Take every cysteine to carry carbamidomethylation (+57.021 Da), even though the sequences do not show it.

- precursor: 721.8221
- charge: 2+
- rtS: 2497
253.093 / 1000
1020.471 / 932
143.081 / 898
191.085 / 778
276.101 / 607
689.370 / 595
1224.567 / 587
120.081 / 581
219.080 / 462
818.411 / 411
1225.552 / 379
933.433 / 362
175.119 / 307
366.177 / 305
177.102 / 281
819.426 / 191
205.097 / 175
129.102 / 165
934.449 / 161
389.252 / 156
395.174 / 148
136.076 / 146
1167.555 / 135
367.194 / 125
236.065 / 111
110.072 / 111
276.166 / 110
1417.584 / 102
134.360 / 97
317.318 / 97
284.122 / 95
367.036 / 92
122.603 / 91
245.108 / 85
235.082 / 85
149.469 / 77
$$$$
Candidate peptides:
1) SMGFSDEGGWLTR, 0.99
PTMs: none
Theoretical neutral mass: 1441.6296 Da
Precursor error: +0.0 ppm
Explained intensity: 59%
From protein: Sequestosome-1 (SQSTM1, Q13501)
Residues: 403-415
Organism: Homo sapiens
Observed mass: 1441.630 Da
Termini: one end was not made by the enzyme
Stretches of unproven order: S1-M2, G8-W10
What each peak is: imm. F 120.081, y1 175.119, int(GF-CO) 177.102, a2 191.085, int(GF) 205.097, b2 219.080, b3 276.101, y2 276.166, y3 389.252, y6 689.370, y7 818.411, y8 933.433, y9 1020.471, y10 1167.555, y11 1224.567

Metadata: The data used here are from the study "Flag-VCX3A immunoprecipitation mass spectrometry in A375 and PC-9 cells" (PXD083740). Organism(s): Homo sapiens. Recorded for this sample: material: nuclear extract; genotype: doxycycline-inducible 3xFlag-VCX3A; extract: anti-Flag immunoprecipitate. Digestion enzyme: trypsin. The instrument in this experiment was Q Exactive HF; ions were fragmented by HCD.